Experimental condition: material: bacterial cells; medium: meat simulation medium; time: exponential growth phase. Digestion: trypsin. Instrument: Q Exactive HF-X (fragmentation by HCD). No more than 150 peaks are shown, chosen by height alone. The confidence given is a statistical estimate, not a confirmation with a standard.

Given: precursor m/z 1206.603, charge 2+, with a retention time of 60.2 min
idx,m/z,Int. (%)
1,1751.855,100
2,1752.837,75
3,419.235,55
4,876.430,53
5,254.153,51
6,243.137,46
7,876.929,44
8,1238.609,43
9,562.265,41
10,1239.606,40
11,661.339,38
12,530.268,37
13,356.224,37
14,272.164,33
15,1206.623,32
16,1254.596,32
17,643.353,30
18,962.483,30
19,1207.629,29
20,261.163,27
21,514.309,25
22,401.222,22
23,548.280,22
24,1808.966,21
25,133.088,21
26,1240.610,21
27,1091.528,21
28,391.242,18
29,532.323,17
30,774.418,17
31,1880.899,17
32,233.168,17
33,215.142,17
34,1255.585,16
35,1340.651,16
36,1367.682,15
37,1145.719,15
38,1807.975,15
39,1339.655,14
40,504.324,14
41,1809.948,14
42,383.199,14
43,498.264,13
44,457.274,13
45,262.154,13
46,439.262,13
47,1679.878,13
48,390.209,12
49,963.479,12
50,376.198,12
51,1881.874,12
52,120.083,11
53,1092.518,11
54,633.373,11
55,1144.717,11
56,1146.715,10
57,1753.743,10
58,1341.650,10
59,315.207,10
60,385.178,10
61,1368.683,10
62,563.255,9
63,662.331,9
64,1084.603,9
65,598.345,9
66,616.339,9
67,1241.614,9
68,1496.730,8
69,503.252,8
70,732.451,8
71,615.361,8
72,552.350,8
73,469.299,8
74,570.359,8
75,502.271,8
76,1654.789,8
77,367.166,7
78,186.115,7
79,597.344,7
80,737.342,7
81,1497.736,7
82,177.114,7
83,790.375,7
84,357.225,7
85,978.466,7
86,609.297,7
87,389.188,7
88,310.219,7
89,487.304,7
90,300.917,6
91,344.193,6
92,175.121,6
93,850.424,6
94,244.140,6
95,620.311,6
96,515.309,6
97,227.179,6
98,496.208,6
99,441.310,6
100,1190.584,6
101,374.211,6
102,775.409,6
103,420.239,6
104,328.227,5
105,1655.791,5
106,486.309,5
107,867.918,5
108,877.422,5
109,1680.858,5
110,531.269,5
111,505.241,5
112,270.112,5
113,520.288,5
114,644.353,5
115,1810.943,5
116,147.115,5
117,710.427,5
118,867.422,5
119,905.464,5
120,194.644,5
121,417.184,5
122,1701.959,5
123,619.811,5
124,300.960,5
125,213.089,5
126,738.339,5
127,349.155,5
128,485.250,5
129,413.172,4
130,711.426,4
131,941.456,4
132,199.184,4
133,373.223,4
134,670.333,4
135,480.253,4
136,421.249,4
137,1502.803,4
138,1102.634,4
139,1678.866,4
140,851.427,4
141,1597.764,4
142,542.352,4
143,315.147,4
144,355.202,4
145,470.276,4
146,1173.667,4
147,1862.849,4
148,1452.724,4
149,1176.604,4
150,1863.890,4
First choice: GTIFIEPGTEIYEGMIVGENSR, 90%
Theoretical neutral mass: 2411.1679 Da | Intensity explained: 43% | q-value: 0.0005 | Protein match: Large ribosomal subunit assembly factor BipA (typA, A0A2R8A0V0) | Position in protein: 512-533 | Organism: Carnobacterium divergens | Measured neutral mass: 2411.191 Da
Fragment ions: immonium F 120.083, y1 175.121, internal TI 215.142, internal IF-CO 233.168, internal IE 243.137, internal IE iso1 244.140, b3-H2O 254.153, internal IF 261.163, y2 262.154, b3 272.164, y3 376.198, internal EPGT 385.178, internal FIE 390.209, a4 391.242, b4-H2O 401.222, b4 419.235, b4 iso1 420.239, internal PGTEI 498.264, a5 504.324, y4 505.241, b5-H2O 514.309, b5-H2O iso1 515.309, b5 532.323, y5 562.265, b6-H2O 643.353, b6-H2O iso1 644.353, y6 661.339, y7 774.418, y14-H2O(2+) 790.375, y16-H2O(2+) 867.422, y16-H2O(2+) iso1 867.918, y16(2+) 876.430, y16(2+) iso1 876.929, y8 905.464, y9 962.483, y9 iso1 963.479, y10 1091.528, y11 1254.596, y12 1367.682, y12 iso1 1368.683, y13 1496.730, y13 iso1 1497.736, y14 1597.764, y15 1654.789, y15 iso1 1655.791, y17-NH3 1863.890, y17 1880.899